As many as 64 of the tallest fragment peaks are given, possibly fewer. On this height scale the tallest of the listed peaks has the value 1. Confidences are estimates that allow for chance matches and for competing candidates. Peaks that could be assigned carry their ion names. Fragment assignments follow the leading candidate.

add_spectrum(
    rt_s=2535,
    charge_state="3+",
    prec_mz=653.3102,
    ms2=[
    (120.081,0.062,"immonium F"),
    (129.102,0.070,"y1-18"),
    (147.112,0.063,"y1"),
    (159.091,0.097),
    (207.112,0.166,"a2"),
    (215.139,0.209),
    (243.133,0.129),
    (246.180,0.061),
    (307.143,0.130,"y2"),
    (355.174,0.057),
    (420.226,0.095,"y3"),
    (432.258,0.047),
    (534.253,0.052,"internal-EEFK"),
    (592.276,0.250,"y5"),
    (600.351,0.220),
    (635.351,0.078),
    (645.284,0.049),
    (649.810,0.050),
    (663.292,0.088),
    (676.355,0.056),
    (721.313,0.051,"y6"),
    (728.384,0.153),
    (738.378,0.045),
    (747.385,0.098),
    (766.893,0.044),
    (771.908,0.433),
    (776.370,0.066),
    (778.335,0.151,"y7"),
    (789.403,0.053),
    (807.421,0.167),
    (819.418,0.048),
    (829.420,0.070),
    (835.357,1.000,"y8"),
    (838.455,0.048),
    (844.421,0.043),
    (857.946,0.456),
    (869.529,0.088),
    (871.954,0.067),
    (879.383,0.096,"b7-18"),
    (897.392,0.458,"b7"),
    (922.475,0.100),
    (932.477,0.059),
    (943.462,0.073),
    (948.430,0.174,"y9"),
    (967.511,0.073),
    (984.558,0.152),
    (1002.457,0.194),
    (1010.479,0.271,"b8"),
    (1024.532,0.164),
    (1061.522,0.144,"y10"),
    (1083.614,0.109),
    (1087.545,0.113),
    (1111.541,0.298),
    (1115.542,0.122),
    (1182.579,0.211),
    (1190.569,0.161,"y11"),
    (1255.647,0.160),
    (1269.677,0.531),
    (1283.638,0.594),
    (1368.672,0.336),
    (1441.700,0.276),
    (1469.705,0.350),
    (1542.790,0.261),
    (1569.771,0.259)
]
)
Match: SFEEFKELIGGEGDLC[+57.0215]K
P(correct): 99%
Alternatives: none
Modified residues: carbamidomethylation on C16 | Chemical formula: C86H132N20O30S | Intensity explained: 31% | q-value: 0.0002 | Measured neutral mass: 1956.909 Da | Residues whose order the peaks leave open: S1-K6, G13-D14
Further peaks fit a co-eluting peptide: LETASGEWVDRIPAWVK, charge 3, m/z 653.01; its peaks: b2 243.133, y2 246.180, y3 432.258, y5 600.351, y7 869.529, y8 984.558, y13 1542.790

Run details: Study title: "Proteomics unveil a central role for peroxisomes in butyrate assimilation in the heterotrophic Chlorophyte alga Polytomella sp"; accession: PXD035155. The sample was obtained from Polytomella sp. SAG 198.80. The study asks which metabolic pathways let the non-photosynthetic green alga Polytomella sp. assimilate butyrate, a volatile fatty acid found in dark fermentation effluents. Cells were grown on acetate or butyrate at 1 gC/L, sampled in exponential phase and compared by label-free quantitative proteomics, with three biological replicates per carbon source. The sample: strain: SAG 198.80; material: cells; medium: HBP medium with butyrate (1 gC/L); time: exponential growth phase. The proteins had been digested by trypsin. Data were collected on Q Exactive HF.